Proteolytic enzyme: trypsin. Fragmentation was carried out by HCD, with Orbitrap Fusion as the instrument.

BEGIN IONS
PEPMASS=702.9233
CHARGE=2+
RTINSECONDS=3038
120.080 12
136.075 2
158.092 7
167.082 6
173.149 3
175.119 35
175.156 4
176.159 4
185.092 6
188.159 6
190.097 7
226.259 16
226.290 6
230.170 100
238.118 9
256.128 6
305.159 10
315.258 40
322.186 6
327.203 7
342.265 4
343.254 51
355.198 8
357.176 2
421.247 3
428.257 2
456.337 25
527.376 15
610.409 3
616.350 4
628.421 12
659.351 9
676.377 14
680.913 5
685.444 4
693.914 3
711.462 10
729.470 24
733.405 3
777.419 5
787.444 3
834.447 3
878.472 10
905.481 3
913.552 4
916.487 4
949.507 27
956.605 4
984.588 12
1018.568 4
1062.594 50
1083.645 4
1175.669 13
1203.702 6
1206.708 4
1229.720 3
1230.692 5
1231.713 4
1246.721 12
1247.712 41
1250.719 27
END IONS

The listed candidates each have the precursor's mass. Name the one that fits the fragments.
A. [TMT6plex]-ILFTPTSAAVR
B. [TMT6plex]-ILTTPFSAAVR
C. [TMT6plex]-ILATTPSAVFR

C.

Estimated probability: 99%
Peak annotations: F immonium 120.080; y1-NH3 158.092; int. PS-H2O 167.082; y1 175.119; int. PS 185.092; intact tag 230.170; int. PSA-H2O 238.118; int. PSA 256.128; y2-NH3 305.159; a1 315.258; y2 322.186; b1 343.254; int. PSAV 355.198; int. TPSA 357.176; b2 456.337; b3 527.376; b4-H2O 610.409; b4 628.421; y6-NH3 659.351; y6 676.377; p-H2O++ 693.914; b5-H2O 711.462; b5 729.470; y7 777.419; y8 878.472; b7 913.552; y9 949.507; b8 984.588; y10 1062.594; b9 1083.645